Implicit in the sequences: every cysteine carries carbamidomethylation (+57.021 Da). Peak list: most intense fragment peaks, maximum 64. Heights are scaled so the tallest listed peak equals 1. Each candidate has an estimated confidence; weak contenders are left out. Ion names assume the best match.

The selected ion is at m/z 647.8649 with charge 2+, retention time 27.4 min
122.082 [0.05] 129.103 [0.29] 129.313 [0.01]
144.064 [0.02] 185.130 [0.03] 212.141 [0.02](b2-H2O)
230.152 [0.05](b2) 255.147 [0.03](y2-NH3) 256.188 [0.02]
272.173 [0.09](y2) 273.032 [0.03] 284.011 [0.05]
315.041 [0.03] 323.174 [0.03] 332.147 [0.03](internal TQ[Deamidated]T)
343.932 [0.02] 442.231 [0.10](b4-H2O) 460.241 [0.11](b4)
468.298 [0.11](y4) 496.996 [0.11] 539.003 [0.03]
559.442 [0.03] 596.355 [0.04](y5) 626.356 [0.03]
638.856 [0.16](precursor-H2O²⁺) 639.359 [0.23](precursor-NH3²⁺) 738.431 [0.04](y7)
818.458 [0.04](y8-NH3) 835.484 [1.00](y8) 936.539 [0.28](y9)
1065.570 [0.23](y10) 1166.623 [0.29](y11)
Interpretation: KTQ[Deamidated]TPAAQPVPR (0.99)
Molecular formula: C56H95N17O18; Theoretical neutral mass: 1293.7041 Da; Share of listed intensity explained: 78%; Bonds covered: 8 of 11; Protein: Parafibromin (CDC73, Q6P1J9); Residues: 331-342; Species: Homo sapiens; Precursor neutral mass: 1293.715 Da

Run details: Sample origin: Homo sapiens. Digestion protease: trypsin. Method used for fragmentation: HCD.